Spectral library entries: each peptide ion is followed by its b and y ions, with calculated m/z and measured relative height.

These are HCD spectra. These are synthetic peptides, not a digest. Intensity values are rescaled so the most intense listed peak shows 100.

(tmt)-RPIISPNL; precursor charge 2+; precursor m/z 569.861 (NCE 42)
{132.10, 18} = y1
{246.14, 51} = y2
{343.20, 82} = y3
{355.25, 42} = b4++
{386.27, 93} = b1
{398.77, 100} = b5++
{430.23, 20} = y4
{447.29, 54} = b6++
{483.32, 12} = b2
{504.31, 86} = b7++
{596.41, 41} = b3
{709.49, 39} = b4
{753.45, 3} = y7
{796.52, 52} = b5
{1007.62, 16} = b7

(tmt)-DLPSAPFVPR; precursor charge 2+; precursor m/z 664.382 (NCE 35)
{175.12, 13} = y1
{272.17, 29} = y2
{345.20, 100} = b1
{371.24, 4} = y3
{435.75, 2} = y8++
{458.28, 54} = b2
{518.31, 2} = y4
{555.33, 3} = b3
{615.36, 14} = y5
{642.37, 13} = b4
{686.40, 8} = y6
{713.40, 51} = b5
{773.43, 7} = y7
{810.46, 1} = b6
{870.48, 76} = y8
{957.52, 21} = b7
{983.57, 47} = y9
{1056.59, 16} = b8

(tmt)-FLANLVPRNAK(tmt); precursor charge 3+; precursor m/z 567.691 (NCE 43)
{281.18, 2} = y3++
{376.28, 26} = y1
{377.24, 52} = b1
{407.76, 25} = y5++
{447.31, 19} = y2
{457.29, 6} = y6++
{490.32, 33} = b2
{513.83, 5} = y7++
{561.36, 68} = y3
{570.86, 11} = y8++
{606.37, 15} = y9++
{627.88, 3} = b9++
{662.92, 24} = y10++
{675.40, 100} = b4
{717.46, 1} = y4
{788.49, 38} = b5
{814.51, 13} = y5
{887.56, 12} = b6
{913.58, 3} = y6
{984.61, 2} = b7
{1026.66, 3} = y7
{1140.71, 4} = y8
{1211.74, 4} = y9
{1324.83, 1} = y10
{1325.79, 1} = b10

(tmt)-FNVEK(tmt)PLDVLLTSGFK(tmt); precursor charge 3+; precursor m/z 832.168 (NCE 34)
{376.28, 18} = y1
{538.83, 27} = b5++
{580.37, 18} = y3
{643.90, 9} = b7++
{667.40, 27} = y4
{701.41, 100} = b8++
{750.94, 36} = b9++
{768.45, 36} = y5
{807.49, 55} = b10++
{864.03, 36} = b11++
{881.53, 18} = y6
{914.55, 18} = b12++
{994.61, 9} = y7
{1093.68, 18} = y8

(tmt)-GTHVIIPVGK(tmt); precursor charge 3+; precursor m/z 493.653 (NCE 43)
{263.15, 52} = b3++
{287.19, 3} = b1
{312.69, 20} = b4++
{315.21, 4} = y4++
{369.23, 2} = b5++
{376.28, 7} = y1
{388.24, 17} = b2
{433.30, 48} = y2
{525.30, 100} = b3
{532.37, 22} = y3
{624.37, 24} = b4
{629.42, 39} = y4
{737.45, 5} = b5
{742.50, 3} = y5

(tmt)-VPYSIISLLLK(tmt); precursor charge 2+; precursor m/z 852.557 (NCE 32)
{329.24, 100} = b1
{376.28, 65} = y1
{426.29, 2} = b2
{489.36, 47} = y2
{589.35, 4} = b3
{602.44, 43} = y3
{676.39, 8} = b4
{688.44, 4} = y10++
{715.53, 23} = y4
{789.47, 9} = b5
{802.56, 100} = y5
{902.55, 7} = b6
{915.64, 52} = y6
{989.59, 6} = b7
{1028.73, 12} = y7
{1102.67, 5} = b8
{1115.76, 19} = y8
{1215.76, 9} = b9
{1278.82, 2} = y9
{1328.84, 3} = b10
{1375.88, 87} = y10

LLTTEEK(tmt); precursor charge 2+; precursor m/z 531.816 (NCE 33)
{227.18, 46} = b2
{328.22, 11} = b3
{368.21, 8} = y4++
{376.28, 100} = y1
{418.73, 10} = y5++
{475.27, 1} = y6++
{505.32, 60} = y2
{634.36, 50} = y3
{735.41, 36} = y4
{836.46, 48} = y5
{949.54, 2} = y6

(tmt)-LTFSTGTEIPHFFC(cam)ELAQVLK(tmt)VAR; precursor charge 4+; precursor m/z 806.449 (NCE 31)
{175.12, 3} = y1
{591.37, 3} = b3
{613.91, 2} = y9++
{649.70, 12} = y14+++
{678.40, 4} = b4
{682.05, 71} = y15+++
{707.38, 8} = b11++
{719.74, 9} = y16+++
{758.45, 8} = y11++
{779.45, 3} = b5
{780.92, 5} = b12++
{831.98, 20} = y12++
{836.47, 5} = b6
{905.52, 34} = y13++
{937.52, 3} = b7
{974.05, 13} = y14++
{998.99, 3} = b15++
{1022.57, 100} = y15++
{1066.56, 44} = b8
{1079.11, 3} = y16++
{1179.65, 40} = b9

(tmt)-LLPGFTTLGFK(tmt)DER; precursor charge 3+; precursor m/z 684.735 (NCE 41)
{175.12, 30} = y1
{304.16, 100} = y2
{343.25, 85} = b1
{419.19, 3} = y3
{456.34, 64} = b2
{490.77, 2} = y6++
{547.31, 3} = y7++
{553.39, 1} = b3
{597.84, 3} = y8++
{610.41, 25} = b4
{648.36, 3} = y9++
{721.90, 3} = y10++
{750.41, 5} = y11++
{757.48, 12} = b5
{776.45, 3} = y4
{798.93, 41} = y12++
{855.47, 8} = y13++
{858.53, 5} = b6
{875.02, 11} = b12++
{923.51, 2} = y5
{939.54, 3} = b13++
{959.58, 4} = b7
{980.54, 14} = y6
{1072.66, 1} = b8
{1093.62, 6} = y7
{1129.68, 1} = b9
{1194.67, 6} = y8
{1276.75, 1} = b10
{1295.72, 6} = y9
{1499.81, 4} = y11
{1596.86, 9} = y12

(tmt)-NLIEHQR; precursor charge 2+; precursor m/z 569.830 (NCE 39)
{175.12, 84} = y1
{303.18, 16} = y2
{344.21, 48} = b1
{418.75, 32} = b5++
{440.24, 72} = y3
{457.30, 54} = b2
{482.77, 36} = b6++
{569.28, 15} = y4
{682.36, 25} = y5
{699.42, 100} = b4
{795.45, 24} = y6
{836.48, 29} = b5
{964.54, 21} = b6

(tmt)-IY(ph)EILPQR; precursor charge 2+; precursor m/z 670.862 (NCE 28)
{175.12, 35} = y1
{303.18, 3} = y2
{343.25, 16} = b1
{400.23, 100} = y3
{513.31, 13} = y4
{586.28, 2} = b2
{626.40, 13} = y5
{715.33, 18} = b3
{828.41, 20} = b4
{941.49, 70} = b5
{998.47, 6} = y7
{1166.61, 11} = b7

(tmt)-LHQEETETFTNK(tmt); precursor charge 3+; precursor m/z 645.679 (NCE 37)
{240.66, 5} = b2++
{296.19, 3} = y3++
{304.69, 45} = b3++
{343.25, 24} = b1
{369.21, 65} = b4++
{376.28, 42} = y1
{433.73, 66} = b5++
{480.31, 64} = b2
{484.26, 33} = b6++
{490.32, 68} = y2
{548.78, 17} = b7++
{591.37, 100} = y3
{599.30, 6} = b8++
{599.81, 3} = y8++
{608.37, 27} = b3
{737.41, 26} = b4
{738.43, 48} = y4
{839.48, 35} = y5
{866.46, 29} = b5
{967.50, 9} = b6
{968.53, 12} = y6
{1069.57, 13} = y7
{1096.55, 10} = b7
{1197.59, 4} = b8
{1198.62, 3} = y8

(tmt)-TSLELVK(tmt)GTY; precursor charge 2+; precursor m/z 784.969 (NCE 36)
{182.08, 3} = y1
{331.22, 27} = b1
{418.25, 30} = b2
{531.33, 24} = b3
{615.40, 46} = b7++
{643.91, 21} = b8++
{660.38, 100} = b4
{694.43, 25} = b9++
{697.41, 69} = y4
{773.46, 82} = b5
{796.48, 33} = y5
{872.53, 64} = b6
{909.56, 35} = y6
{1038.60, 24} = y7
{1151.69, 13} = y8
{1238.72, 30} = y9

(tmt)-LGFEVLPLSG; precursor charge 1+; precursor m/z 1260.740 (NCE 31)
{343.25, 18} = b1
{373.21, 13} = y4
{400.28, 11} = b2
{486.29, 4} = y5
{547.34, 16} = b3
{676.39, 85} = b4
{775.46, 100} = b5
{888.54, 62} = b6
{985.59, 2} = b7
{1098.68, 1} = b8